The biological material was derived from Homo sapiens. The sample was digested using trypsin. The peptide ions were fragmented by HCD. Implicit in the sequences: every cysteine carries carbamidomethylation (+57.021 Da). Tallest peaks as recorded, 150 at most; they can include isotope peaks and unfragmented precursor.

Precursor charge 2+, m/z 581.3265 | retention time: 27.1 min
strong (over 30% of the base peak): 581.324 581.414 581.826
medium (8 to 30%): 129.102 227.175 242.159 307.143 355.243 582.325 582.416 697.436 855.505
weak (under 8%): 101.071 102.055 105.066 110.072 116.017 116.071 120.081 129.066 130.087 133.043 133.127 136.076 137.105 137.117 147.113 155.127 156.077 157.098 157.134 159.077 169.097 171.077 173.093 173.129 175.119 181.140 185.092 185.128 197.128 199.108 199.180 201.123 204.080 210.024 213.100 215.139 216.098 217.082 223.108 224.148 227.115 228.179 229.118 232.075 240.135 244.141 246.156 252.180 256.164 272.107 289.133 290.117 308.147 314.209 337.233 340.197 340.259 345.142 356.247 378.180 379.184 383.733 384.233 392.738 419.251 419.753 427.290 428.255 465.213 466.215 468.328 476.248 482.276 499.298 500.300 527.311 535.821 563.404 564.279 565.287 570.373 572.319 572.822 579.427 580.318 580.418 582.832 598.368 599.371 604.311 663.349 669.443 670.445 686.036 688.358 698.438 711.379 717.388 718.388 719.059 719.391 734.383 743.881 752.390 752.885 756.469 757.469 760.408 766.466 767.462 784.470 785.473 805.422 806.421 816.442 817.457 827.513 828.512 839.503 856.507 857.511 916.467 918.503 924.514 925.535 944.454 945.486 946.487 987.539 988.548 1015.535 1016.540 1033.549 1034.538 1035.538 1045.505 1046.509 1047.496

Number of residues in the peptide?
Peptide length = 11 residues.

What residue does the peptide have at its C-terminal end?
Lysine (K).

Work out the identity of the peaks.
129.102,y1-H2O
130.087,y1-NH3
133.043,imm C(cam)
147.113,y1
227.115,b2-NH3
244.141,b2
256.164,int. LAA
289.133,y2-H2O
290.117,y2-NH3
307.143,y2
308.147,y2 isotope
340.197,b3-NH3
378.180,y3
379.184,y3 isotope
383.733,b8-H2O^2+
384.233,b8-H2O^2+ isotope
392.738,b8^2+
419.251,b9-H2O^2+
428.255,b4
465.213,y4
466.215,y4 isotope
482.276,b5-NH3
499.298,b5
500.300,b5 isotope
564.279,y5
565.287,y5 isotope
570.373,a6
572.319,precursor-H2O^2+
572.822,precursor-H2O^2+ isotope
581.324,precursor^2+
581.826,precursor^2+ isotope
582.325,precursor^2+ 2nd isotope
582.832,precursor^2+ 3rd isotope
598.368,b6
599.371,b6 isotope
663.349,y6
669.443,a7
670.445,a7 isotope
697.436,b7
698.438,b7 isotope
734.383,y7
756.469,a8
757.469,a8 isotope
766.466,b8-H2O
784.470,b8
785.473,b8 isotope
805.422,y8
806.421,y8 isotope
827.513,a9
828.512,a9 isotope
855.505,b9
856.507,b9 isotope
857.511,b9 2nd isotope
918.503,y9
987.539,a10
988.548,a10 isotope
1015.535,b10
1016.540,b10 isotope

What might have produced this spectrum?
SRLAAVVSACK
How sure: 99%

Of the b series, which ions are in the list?
b2, b4, b5, b6, b7, b8, b9 and b10.

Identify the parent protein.
DNA-dependent protein kinase catalytic subunit (PRKDC, P78527), residues 1446 to 1456.

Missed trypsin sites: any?
1, namely after R2.

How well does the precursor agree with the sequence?
The mass error is +4.2 ppm, as the calculated m/z is 581.3241.